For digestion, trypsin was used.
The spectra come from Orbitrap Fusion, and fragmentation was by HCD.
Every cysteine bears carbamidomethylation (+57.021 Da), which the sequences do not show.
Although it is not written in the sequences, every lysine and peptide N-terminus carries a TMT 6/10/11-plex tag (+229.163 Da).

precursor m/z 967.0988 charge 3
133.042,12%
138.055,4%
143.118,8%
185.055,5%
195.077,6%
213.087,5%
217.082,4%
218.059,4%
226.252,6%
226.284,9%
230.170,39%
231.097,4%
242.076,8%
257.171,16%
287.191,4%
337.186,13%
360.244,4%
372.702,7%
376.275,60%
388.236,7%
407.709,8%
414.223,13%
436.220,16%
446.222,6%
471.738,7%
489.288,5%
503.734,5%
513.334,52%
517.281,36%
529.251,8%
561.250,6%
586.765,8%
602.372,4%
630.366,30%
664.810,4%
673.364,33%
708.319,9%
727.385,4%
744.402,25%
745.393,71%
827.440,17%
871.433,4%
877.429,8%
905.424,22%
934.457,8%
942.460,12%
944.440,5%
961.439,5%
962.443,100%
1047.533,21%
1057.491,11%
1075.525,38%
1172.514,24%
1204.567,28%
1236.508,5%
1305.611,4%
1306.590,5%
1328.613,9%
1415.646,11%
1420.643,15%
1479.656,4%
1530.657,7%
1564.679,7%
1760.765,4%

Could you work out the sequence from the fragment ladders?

Precursor neutral mass is 2898.275 Da (m/z 967.0988, charge state 3+).

For the y series, read from the C-terminus and start from water plus a proton (19.018):
y1 376.275: +357.257 = K(+229.16)
y2 513.334: +137.059 = H
y3 673.364: +160.030 = C(+57.02)
y4 744.402: +71.038 = A
y? 1236.508: +492.106 = a stretch that the mass alone does not identify
Delta (MH+ - last y): 1662.77 = a stretch that the mass alone does not identify

b ladder, read from the N-terminal end, beginning with a proton (1.007):
b1 287.191: +286.184 = G with the terminal +229.16
b2 388.236: +101.045 = T
b3 517.281: +129.045 = E
b4 630.366: +113.085 = L/I
b5 745.393: +115.027 = D
b6 905.424: +160.031 = C(+57.02)
b7 962.443: +57.019 = G
b8 1075.525: +113.082 = L/I
b9 1204.567: +129.042 = E
b10 1305.611: +101.044 = T
b11 1420.643: +115.032 = D
b13 1564.679: +144.036 = a mass that would fit G + S

Given the precursor mass, the b ion at 1564.679 and the y ion at 1236.508 break bonds that are 99.10 apart: V

Result: GTELDCGLETD[144.036 Da]V[492.106 Da]ACHK, incomplete where a mass is shown. L = Leu or Ile.

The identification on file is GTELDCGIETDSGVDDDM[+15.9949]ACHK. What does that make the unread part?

144.036 = SG (calculated 144.053)
492.106 = DDDM[+15.9949] (calculated 492.116)
The peptide's calculated mass is 2898.272 Da.

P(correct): 99%
Peak labels: 133.042 -> immonium C(cam), 213.087 -> int. TE-H2O, 217.082 -> int. TD, 218.059 -> int. CG, 230.170 -> cleaved tag, 231.097 -> int. TE, 257.171 -> y2++, 287.191 -> b1+, 337.186 -> y3++, 360.244 -> a2+, 372.702 -> y4++, 376.275 -> y1+, 388.236 -> b2+, 414.223 -> y5-CH4SO++, 446.222 -> y5++, 471.738 -> y6-CH4SO++, 489.288 -> a3+, 503.734 -> y6++, 513.334 -> y2+, 517.281 -> b3+, 529.251 -> y7-CH4SO++, 561.250 -> y7++, 602.372 -> a4+, 630.366 -> b4+, 673.364 -> y3+, 727.385 -> b5-H2O+, 744.402 -> y4+, 745.393 -> b5+, 827.440 -> y5-CH4SO+, 877.429 -> a6+, 905.424 -> b6+, 942.460 -> y6-CH4SO+, 944.440 -> b7-H2O+, 962.443 -> b7+, 1047.533 -> a8+, 1057.491 -> y7-CH4SO+, 1075.525 -> b8+, 1172.514 -> y8-CH4SO+, 1204.567 -> b9+, 1236.508 -> y8+, 1305.611 -> b10+, 1328.613 -> y10-CH4SO+, 1415.646 -> y11-CH4SO+, 1420.643 -> b11+, 1530.657 -> y12-CH4SO+, 1564.679 -> b13+, 1760.765 -> b15-H2O+